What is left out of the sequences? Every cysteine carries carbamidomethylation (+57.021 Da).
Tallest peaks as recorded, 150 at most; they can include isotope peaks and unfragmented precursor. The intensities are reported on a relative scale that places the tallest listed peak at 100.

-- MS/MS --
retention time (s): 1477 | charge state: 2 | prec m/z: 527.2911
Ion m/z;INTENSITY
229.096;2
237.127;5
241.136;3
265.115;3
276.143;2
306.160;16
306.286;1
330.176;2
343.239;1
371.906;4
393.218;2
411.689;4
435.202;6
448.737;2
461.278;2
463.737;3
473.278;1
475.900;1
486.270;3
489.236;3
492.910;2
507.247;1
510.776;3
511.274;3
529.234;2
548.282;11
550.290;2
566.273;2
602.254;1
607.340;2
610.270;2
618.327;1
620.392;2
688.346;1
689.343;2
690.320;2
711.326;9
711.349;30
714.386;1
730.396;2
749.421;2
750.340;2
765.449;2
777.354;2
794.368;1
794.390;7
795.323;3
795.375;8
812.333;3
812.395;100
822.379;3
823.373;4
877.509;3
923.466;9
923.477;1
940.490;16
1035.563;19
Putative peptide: LKTYLEMR
How sure: 0.99
Next best: none
Precursor mass error: -1.1 ppm
Explained intensity: 61%
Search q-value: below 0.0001
Stretches of unproven order: M7-R8
Interpreted peaks: 812.395 [y6], 711.349 [y5], 940.490 [y7], 306.160 [y2], 548.282 [y4], 923.466 [y7-NH3], 795.375 [y6-NH3], 794.390 [y6-H2O], 435.202 [y3], 507.247 [internal-TYLE]

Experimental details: Source species: Caulobacter vibrioides NA1000. Recorded for this sample: strain: NA1000; medium: PYE. Digestion protease: trypsin. MS/MS acquired on timsTOF Pro.